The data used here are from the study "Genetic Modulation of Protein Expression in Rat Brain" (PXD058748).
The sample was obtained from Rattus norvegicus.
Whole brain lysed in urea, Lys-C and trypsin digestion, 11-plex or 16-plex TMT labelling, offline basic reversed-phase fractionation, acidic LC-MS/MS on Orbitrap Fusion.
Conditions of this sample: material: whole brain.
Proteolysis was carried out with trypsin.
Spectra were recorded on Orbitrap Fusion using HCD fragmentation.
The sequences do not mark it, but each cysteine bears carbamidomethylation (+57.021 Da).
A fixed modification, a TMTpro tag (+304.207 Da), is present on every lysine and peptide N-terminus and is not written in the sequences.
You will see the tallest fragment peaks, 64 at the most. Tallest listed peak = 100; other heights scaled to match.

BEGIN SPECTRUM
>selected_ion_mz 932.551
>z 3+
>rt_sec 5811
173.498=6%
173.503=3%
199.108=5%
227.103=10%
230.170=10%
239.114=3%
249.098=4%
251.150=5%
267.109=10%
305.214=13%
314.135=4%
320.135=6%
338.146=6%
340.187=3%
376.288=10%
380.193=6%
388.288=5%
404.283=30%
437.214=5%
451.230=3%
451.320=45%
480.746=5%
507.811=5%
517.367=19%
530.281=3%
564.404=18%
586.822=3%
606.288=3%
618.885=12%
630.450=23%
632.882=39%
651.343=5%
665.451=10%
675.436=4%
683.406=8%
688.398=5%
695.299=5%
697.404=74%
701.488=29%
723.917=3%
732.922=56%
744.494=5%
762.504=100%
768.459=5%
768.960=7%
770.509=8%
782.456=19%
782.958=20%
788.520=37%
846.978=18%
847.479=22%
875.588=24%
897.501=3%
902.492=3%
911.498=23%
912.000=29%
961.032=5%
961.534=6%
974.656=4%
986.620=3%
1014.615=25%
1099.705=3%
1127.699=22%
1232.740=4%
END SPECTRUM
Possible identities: {"VLLASPELHEAVEEVLPTLK": 0.99}
Mods: only the fixed ones
Elemental formula: C116[13C]14H217N25[15N]4O37
Monoisotopic mass: 2794.6341 Da
Cleavages seen: 18 of 19
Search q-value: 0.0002
Species: Rattus norvegicus
Observed mass: 2794.631 Da
Stretches of unproven order: P6-E7
Fragment matches: [(451.320, "y1"), (564.404, "y2"), (665.451, "y3"), (762.504, "y4"), (875.588, "y5"), (974.656, "y6"), (1232.740, "y8"), (404.283, "b1"), (517.367, "b2"), (630.450, "b3"), (701.488, "b4"), (788.520, "b5"), (1014.615, "b7"), (1127.699, "b8"), (632.882, "b9^2"), (697.404, "b10^2"), (732.922, "b11^2"), (782.456, "b12^2"), (846.978, "b13^2"), (911.498, "b14^2"), (961.032, "b15^2"), (744.494, "y4-H2O"), (770.509, "b5-H2O"), (688.398, "b10-H2O^2"), (723.917, "b11-H2O^2"), (902.492, "b14-H2O^2"), (376.288, "a1"), (986.620, "a7"), (1099.705, "a8"), (199.108, "int PT"), (227.103, "int PE"), (239.114, "int HE-CO"), (249.098, "int HE-H2O"), (251.150, "int LH"), (267.109, "int HE"), (314.135, "int SPE"), (320.135, "int HEA-H2O"), (338.146, "int HEA"), (340.187, "int PEL"), (380.193, "int ELH"), (437.214, "int HEAV"), (451.230, "int LHEA"), (606.288, "int PELHE"), (305.214, "intact tag"), (782.958, "b12^2 isotope"), (847.479, "b13^2 isotope"), (912.000, "b14^2 isotope"), (961.534, "b15^2 isotope")]